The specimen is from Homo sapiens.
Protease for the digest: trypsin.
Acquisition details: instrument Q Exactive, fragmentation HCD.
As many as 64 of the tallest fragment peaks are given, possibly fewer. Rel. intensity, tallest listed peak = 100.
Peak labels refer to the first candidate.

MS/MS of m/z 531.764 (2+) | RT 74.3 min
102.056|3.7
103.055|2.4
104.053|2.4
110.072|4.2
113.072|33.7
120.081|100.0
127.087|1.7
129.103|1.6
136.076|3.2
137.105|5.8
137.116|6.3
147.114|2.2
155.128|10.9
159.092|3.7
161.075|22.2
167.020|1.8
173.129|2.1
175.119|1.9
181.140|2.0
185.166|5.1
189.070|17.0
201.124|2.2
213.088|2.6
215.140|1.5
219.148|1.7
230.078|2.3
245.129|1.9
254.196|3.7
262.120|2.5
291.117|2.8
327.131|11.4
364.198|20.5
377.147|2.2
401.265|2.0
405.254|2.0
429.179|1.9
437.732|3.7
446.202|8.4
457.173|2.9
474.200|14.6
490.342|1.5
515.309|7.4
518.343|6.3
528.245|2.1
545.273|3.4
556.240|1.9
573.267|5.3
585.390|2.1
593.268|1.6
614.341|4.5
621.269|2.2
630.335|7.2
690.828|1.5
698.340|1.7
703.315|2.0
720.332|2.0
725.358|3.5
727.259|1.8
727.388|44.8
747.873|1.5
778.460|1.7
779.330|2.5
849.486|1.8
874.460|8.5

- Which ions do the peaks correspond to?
  155.13: y1 +K[Label:13C(6)15N(2)], 254.20: y2 +V, 401.27: y3 +F, 515.31: y4 +N, 630.34: y5 +D, 727.39: y6 +P, 364.20: y6++, 874.46: y7 +F, 437.73: y7++, 189.07: b2 +GM, 137.12: y1-H2O, 161.08: a2, 213.09: int. PD, 230.08: int. DN, 245.13: int. FP, 262.12: int. NF, 327.13: int. PDN, 377.15: int. DNF, 474.20: int. FPDN, 573.27: int. PDNFV, 104.05: imm M, 120.08: imm F

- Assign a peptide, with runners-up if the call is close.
  GMFPDNFVK[Label:13C(6)15N(2)]
Conf.: 99%
Alternatives: none in contention

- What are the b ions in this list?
  b2.

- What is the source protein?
  CD2-associated protein (CD2AP, Q9Y5K6), residues 47 to 55.